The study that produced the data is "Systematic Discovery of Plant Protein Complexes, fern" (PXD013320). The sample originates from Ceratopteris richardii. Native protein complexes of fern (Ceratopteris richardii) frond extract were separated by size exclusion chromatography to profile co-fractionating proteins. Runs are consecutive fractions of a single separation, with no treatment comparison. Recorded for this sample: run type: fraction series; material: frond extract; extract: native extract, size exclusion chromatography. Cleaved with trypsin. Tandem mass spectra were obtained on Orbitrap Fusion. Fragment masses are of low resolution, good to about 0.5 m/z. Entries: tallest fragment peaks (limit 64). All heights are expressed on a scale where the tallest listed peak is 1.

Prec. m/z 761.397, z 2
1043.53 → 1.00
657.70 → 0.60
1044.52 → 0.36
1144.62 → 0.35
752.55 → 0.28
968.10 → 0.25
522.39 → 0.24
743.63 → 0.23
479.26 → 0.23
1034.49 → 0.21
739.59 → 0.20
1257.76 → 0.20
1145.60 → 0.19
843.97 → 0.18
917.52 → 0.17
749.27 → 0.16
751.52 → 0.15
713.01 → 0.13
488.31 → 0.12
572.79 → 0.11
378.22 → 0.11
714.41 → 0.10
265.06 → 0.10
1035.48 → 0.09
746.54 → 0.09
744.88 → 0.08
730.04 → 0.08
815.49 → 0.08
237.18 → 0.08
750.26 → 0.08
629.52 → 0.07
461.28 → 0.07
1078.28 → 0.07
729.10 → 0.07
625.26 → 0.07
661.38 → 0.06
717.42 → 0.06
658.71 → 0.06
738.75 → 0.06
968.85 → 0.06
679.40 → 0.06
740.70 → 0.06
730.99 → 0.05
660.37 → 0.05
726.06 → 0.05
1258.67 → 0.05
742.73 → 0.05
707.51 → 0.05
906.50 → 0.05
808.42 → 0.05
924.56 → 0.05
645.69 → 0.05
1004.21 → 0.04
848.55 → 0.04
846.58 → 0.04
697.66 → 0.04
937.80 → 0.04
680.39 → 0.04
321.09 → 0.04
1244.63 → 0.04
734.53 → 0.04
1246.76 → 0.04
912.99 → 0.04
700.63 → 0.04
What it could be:
* TYITPMTPELVEK - confident, 99%
Mods: none; Calculated mass: 1520.7796 Da; Intensity explained: 52%; Backbone bonds with an ion: 7 of 12; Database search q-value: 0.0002; Protein: Carbamoyl phosphate synthase arginine-specific large chain, chloroplastic (KP509_04G106800, A0A8T2V0C5); Protein positions: 191-203; Neutral mass: 1520.779 Da
Marked peaks: 237.18 -> a2+, 265.06 -> b2+, 378.22 -> b3+, 461.28 -> b4-H2O+, 479.26 -> b4+, 488.31 -> y4+, 522.39 -> y9++, 572.79 -> y10++, 629.52 -> y11++, 679.40 -> a6+, 714.41 -> y6+, 752.55 -> precursor-H2O++, 808.42 -> b7+, 815.49 -> y7+, 1034.49 -> b9+, 1035.48 -> b9+ isotope, 1043.53 -> y9+, 1044.52 -> y9+ isotope, 1144.62 -> y10+, 1145.60 -> y10+ isotope, 1246.76 -> b11+, 1257.76 -> y11+, 1258.67 -> y11+ isotope